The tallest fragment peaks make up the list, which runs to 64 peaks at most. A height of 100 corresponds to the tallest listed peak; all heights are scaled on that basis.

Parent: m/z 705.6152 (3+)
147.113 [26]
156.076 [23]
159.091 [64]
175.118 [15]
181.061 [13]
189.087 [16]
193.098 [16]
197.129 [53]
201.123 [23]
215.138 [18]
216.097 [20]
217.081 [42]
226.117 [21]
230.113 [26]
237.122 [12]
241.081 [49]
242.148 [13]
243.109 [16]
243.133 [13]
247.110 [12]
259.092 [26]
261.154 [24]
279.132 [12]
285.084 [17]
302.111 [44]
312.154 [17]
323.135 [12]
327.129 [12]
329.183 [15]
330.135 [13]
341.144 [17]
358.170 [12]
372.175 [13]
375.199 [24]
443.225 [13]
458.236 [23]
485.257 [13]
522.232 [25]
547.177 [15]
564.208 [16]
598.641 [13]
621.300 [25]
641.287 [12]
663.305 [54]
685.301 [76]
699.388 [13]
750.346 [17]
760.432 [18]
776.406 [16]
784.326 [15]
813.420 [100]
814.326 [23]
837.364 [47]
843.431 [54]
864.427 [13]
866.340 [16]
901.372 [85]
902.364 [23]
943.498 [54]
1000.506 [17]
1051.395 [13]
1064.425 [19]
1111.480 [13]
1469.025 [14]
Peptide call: WDFDTQEEYSEYM(ox)NNK
Estimated probability: 99%
Modified residues: oxidation on M13
Calculated monoisotopic mass: 2113.8211 Da
Error: +1.3 ppm
Explained intensity: 31%
Cleavages seen: 10 of 15
Protein match: Protein Red (Ik, Q9Z1M8)
Position in protein: 481-496
Order not shown by the fragments: W1-D2, F3-D4, T5-E8
Assignments: [(147.113, "y1"), (159.091, "imm(W)"), (261.154, "y2"), (302.111, "b2"), (358.170, "y3-NH3"), (375.199, "y3"), (458.236, "y4-CH4SO"), (522.232, "y4"), (564.208, "b4"), (621.300, "y5-CH4SO"), (685.301, "y5"), (814.326, "y6"), (901.372, "y7"), (1051.395, "b8"), (1064.425, "y8")]

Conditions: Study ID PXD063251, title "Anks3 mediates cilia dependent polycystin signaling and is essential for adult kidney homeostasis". The sample derives from Mus musculus. Sample details: strain: Pkd1 flox/flox; Pax8rtTA; TetOCre; material: primary kidney cell culture; extract: anti-Anks3 immunoprecipitate, 75 kDa gel band. Enzyme used for proteolysis: trypsin. Instrument: Q Exactive Plus.